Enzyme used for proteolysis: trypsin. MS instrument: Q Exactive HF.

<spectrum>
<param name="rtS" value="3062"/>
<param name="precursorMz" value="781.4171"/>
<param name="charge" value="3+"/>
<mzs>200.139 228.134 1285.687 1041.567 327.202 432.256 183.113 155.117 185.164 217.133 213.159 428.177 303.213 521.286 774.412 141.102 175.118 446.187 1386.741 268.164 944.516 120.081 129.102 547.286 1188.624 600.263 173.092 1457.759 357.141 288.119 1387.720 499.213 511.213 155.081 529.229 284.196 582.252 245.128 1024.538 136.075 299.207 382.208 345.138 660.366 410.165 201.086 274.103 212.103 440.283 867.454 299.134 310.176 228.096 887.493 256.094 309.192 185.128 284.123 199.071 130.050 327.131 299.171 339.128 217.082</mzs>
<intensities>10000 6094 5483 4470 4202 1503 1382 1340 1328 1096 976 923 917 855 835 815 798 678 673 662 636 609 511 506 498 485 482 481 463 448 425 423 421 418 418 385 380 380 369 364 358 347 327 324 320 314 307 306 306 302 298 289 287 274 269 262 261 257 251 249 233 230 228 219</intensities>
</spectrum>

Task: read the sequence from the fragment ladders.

The precursor sits at m/z 781.4171 with charge 3+, so the neutral mass is 2341.229 Da.

From the C-terminus, the y series, with water plus one proton (19.018) as its origin:
y1 175.118: +156.100 = R
y2 303.213: +128.095 = K
y3 432.256: +129.043 = E
y4 547.286: +115.030 = D
y5 660.366: +113.080 = L/I
y6 774.412: +114.046 = N
y7 887.493: +113.081 = L/I
y8 944.516: +57.023 = G
y9 1041.567: +97.051 = P
y10 1188.624: +147.057 = F
y11 1285.687: +97.063 = P
y12 1386.741: +101.054 = T
y13 1457.759: +71.018 = A
From the last y ion to the whole peptide (MH+): 884.48 = an unassigned stretch

Take a proton (1.007) as the start and read the b series from the N-terminus:
b2 228.134: +227.127 = possibly A + R, or L/I + N, or Q + V (order not shown)
b3 327.202: +99.068 = V
b4 440.283: +113.081 = L/I

Given the precursor mass, the b ion at 440.283 and the y ion at 1457.759 break bonds that are 445.20 apart: an unassigned stretch

That gives {227.127}VL{445.20}ATPFPGLNLDEKR; these steps do not settle the rest. L = Leu or Ile.

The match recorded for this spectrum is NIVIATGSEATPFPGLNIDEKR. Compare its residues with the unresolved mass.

NI weighs 227.127, for the gap of 227.127.
ATGSE weighs 445.181, for the gap of 445.20.
Calculated mass 2341.228 Da; observed 2341.229 Da.

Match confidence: firm
Matched peaks: 120.081 [immonium F]; 155.081 [int. PG]; 173.092 [int. AT]; 175.118 [y1]; 185.128 [int. IA]; 185.164 [int. IV-CO]; 199.071 [int. SE-H2O]; 200.139 [a2]; 201.086 [int. EA]; 213.159 [int. IV]; 217.082 [int. SE]; 217.133 [int. PF-CO]; 228.134 [b2]; 245.128 [int. PF]; 256.094 [int. GSE-H2O]; 268.164 [int. PGL]; 274.103 [int. GSE]; 284.196 [int. VIA]; 288.119 [int. SEA]; 299.207 [a3]; 303.213 [y2]; 309.192 [b3-H2O]; 310.176 [b3-NH3]; 327.202 [b3]; 345.138 [int. GSEA]; 382.208 [int. PGLN]; 432.256 [y3]; 440.283 [b4]; 521.286 [y9++]; 547.286 [y4]; 660.366 [y5]; 774.412 [y6]; 867.454 [b9-H2O]; 887.493 [y7]; 944.516 [y8]; 1024.538 [y9-NH3]; 1041.567 [y9]; 1188.624 [y10]; 1285.687 [y11]; 1386.741 [y12]; 1457.759 [y13]